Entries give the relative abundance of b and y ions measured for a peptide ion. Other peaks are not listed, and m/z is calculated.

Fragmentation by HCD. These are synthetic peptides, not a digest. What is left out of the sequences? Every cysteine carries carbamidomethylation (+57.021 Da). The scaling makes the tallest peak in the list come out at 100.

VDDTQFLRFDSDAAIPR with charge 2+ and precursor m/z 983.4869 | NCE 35
	MZ 175.119 INT 35 <y1>
	MZ 272.172 INT 52 <y2>
	MZ 385.256 INT 6 <y3>
	MZ 431.177 INT 6 <b4>
	MZ 456.293 INT 5 <y4>
	MZ 527.330 INT 100 <y5>
	MZ 559.236 INT 8 <b5>
	MZ 720.326 INT 9 <b12++>
	MZ 729.389 INT 33 <y7>
	MZ 818.926 INT 71 <y14++>
	MZ 844.416 INT 8 <y8>
	MZ 876.439 INT 53 <y15++>
	MZ 975.489 INT 8 <b8>
	MZ 991.484 INT 17 <y9>
	MZ 1237.585 INT 24 <b10>
	MZ 1439.644 INT 38 <b12>
	MZ 1581.718 INT 6 <b14>
	MZ 1694.802 INT 8 <b15>

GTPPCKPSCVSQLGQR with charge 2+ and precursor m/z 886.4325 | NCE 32
	MZ 175.119 INT 7 <y1>
	MZ 256.129 INT 2 <b3>
	MZ 360.199 INT 4 <y3>
	MZ 473.283 INT 2 <y4>
	MZ 513.213 INT 2 <b5>
	MZ 630.330 INT 3 <y11++>
	MZ 688.374 INT 3 <y6>
	MZ 710.345 INT 3 <y12++>
	MZ 758.872 INT 14 <y13++>
	MZ 787.442 INT 2 <y7>
	MZ 799.377 INT 5 <b15++>
	MZ 807.398 INT 100 <y14++>
	MZ 947.473 INT 3 <y8>
	MZ 1034.505 INT 4 <y9>
	MZ 1131.557 INT 63 <y10>
	MZ 1259.652 INT 7 <y11>
	MZ 1419.683 INT 5 <y12>
	MZ 1516.736 INT 15 <y13>

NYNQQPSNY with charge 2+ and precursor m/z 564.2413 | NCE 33
	MZ 182.081 INT 100 <y1>
	MZ 278.114 INT 40 <b2>
	MZ 296.124 INT 25 <y2>
	MZ 383.156 INT 9 <y3>
	MZ 480.209 INT 56 <y4>
	MZ 520.215 INT 23 <b4>
	MZ 648.274 INT 35 <b5>
	MZ 850.369 INT 19 <y7>

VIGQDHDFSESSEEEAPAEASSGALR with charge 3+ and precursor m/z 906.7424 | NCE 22
	MZ 175.119 INT 1 <y1>
	MZ 213.160 INT 2 <b2>
	MZ 288.203 INT 1 <y2>
	MZ 359.240 INT 1 <y3>
	MZ 398.240 INT 1 <b4>
	MZ 416.262 INT 4 <y4>
	MZ 479.751 INT 61 <y10++>
	MZ 503.294 INT 4 <y5>
	MZ 515.270 INT 12 <y11++>
	MZ 564.751 INT 1 <b10++>
	MZ 579.791 INT 1 <y12++>
	MZ 590.326 INT 9 <y6>
	MZ 608.267 INT 1 <b11++>
	MZ 644.312 INT 1 <y13++>
	MZ 651.784 INT 1 <b12++>
	MZ 661.363 INT 11 <y7>
	MZ 708.834 INT 1 <y14++>
	MZ 716.305 INT 5 <b13++>
	MZ 752.350 INT 1 <y15++>
	MZ 765.353 INT 1 <b7>
	MZ 780.826 INT 18 <b14++>
	MZ 790.405 INT 7 <y8>
	MZ 845.347 INT 38 <b15++>
	MZ 861.442 INT 4 <y9>
	MZ 880.866 INT 45 <b16++>
	MZ 912.421 INT 2 <b8>
	MZ 929.392 INT 2 <b17++>
	MZ 958.495 INT 100 <y10>
	MZ 964.911 INT 2 <b18++>
	MZ 999.453 INT 2 <b9>
	MZ 1029.532 INT 13 <y11>
	MZ 1064.951 INT 3 <b20++>
	MZ 1108.467 INT 1 <b21++>
	MZ 1128.496 INT 4 <b10>
	MZ 1151.983 INT 1 <b22++>
	MZ 1158.575 INT 6 <y12>
	MZ 1180.494 INT 1 <b23++>
	MZ 1215.528 INT 3 <b11>
	MZ 1216.012 INT 1 <b24++>
	MZ 1253.534 INT 1 <y24++>
	MZ 1272.554 INT 1 <b25++>
	MZ 1287.618 INT 3 <y13>
	MZ 1302.560 INT 1 <b12>
	MZ 1431.602 INT 4 <b13>
	MZ 1560.645 INT 1 <b14>
	MZ 1689.688 INT 3 <b15>
	MZ 1760.725 INT 12 <b16>